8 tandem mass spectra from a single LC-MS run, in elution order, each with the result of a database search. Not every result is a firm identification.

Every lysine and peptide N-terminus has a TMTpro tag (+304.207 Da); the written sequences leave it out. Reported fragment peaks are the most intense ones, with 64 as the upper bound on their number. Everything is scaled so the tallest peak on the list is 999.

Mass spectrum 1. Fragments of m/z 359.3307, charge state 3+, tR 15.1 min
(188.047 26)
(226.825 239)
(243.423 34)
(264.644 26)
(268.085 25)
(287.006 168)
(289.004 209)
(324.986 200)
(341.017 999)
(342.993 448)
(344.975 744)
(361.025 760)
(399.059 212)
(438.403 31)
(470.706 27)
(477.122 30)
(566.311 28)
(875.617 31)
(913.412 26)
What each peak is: none made
Call: no confident match

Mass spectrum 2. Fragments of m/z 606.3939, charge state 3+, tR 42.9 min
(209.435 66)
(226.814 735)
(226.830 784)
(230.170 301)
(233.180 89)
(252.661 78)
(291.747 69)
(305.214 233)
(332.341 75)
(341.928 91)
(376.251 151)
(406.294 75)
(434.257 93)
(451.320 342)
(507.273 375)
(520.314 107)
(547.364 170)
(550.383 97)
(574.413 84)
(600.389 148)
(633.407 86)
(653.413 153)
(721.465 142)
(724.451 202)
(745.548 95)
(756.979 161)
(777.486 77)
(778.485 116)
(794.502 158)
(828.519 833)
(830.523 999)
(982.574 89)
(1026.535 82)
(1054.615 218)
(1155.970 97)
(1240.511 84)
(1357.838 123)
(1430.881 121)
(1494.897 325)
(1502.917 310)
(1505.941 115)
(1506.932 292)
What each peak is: none made
Call: unknown

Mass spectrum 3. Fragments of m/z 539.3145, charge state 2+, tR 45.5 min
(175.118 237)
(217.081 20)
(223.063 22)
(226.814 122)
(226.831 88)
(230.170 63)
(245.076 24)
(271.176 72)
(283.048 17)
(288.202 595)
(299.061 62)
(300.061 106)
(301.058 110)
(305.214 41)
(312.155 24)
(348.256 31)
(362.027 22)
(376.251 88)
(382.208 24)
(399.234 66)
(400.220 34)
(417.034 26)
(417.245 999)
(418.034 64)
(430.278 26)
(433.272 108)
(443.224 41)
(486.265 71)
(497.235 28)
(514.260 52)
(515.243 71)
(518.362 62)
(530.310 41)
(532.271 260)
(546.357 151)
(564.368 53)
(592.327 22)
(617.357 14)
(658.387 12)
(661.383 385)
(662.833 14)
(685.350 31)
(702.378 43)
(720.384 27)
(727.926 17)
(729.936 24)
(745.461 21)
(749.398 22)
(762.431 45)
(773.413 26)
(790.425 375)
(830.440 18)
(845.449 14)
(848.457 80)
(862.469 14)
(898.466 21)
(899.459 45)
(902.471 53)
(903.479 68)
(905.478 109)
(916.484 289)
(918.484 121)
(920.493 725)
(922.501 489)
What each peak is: none made
Call: unknown

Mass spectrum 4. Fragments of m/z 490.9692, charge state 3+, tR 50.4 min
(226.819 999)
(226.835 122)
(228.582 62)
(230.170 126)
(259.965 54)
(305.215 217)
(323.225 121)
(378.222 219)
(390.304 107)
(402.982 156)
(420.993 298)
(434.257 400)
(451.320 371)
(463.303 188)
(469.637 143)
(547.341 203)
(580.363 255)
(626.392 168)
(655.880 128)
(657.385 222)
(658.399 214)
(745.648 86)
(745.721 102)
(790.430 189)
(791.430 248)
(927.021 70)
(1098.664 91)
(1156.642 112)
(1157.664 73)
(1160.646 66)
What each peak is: none made
Call: not identified

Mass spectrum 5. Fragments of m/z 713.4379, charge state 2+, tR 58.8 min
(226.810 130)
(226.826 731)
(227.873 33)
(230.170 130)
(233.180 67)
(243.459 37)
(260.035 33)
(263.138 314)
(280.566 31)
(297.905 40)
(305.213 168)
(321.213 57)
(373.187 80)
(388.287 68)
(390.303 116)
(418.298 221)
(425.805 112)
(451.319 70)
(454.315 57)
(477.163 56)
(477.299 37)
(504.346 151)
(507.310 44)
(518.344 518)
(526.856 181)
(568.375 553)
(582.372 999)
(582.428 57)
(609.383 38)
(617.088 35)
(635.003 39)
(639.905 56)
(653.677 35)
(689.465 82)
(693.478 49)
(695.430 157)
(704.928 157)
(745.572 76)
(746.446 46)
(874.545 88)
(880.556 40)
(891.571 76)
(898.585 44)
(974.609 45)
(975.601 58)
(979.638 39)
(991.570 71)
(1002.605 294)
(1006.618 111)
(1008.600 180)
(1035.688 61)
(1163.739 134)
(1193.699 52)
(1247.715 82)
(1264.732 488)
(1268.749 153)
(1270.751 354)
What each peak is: none made
Call: unknown

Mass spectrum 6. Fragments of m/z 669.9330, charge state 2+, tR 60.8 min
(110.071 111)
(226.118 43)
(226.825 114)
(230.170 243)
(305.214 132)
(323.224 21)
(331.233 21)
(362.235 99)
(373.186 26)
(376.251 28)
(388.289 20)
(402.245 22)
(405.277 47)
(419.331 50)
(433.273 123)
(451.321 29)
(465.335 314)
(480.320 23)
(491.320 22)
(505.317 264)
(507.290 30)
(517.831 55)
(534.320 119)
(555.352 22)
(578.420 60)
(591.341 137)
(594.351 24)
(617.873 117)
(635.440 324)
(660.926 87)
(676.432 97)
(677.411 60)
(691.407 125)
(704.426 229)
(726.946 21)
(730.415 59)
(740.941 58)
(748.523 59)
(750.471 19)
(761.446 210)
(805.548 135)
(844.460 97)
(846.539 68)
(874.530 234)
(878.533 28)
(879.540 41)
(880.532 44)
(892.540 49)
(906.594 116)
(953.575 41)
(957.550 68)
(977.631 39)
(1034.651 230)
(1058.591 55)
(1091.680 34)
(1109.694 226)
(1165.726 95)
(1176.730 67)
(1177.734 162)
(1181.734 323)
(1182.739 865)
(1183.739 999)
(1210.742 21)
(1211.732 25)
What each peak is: none made
Call: none found

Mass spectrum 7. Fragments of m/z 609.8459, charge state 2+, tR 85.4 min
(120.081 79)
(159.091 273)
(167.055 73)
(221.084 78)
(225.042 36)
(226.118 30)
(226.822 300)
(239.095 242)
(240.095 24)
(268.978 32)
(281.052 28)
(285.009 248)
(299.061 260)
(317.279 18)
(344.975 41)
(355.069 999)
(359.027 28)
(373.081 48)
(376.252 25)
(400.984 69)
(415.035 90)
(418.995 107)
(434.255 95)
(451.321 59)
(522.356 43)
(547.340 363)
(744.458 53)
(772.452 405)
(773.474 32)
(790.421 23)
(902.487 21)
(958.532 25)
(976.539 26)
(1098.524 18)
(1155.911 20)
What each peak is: none made
Call: not identified

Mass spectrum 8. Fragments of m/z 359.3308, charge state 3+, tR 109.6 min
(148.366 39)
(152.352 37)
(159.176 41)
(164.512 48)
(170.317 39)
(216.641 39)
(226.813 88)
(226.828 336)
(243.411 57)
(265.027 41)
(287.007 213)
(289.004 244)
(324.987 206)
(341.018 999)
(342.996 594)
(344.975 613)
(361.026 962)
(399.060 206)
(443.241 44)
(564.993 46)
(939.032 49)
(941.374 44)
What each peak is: none made
Call: unknown

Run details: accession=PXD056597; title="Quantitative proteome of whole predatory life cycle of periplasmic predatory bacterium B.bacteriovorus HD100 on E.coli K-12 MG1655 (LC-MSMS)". Organism(s): Bdellovibrio bacteriovorus HD100. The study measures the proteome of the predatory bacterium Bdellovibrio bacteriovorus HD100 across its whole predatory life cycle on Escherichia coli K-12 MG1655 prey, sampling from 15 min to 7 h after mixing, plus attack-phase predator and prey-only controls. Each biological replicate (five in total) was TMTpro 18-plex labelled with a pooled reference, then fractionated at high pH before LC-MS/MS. Sample conditions: strain: HD100 and K-12 MG1655; material: cell pellet; genotype: wild type; medium: Ca/HEPES buffer. Enzyme: trypsin. Data acquired on Orbitrap Fusion Lumos.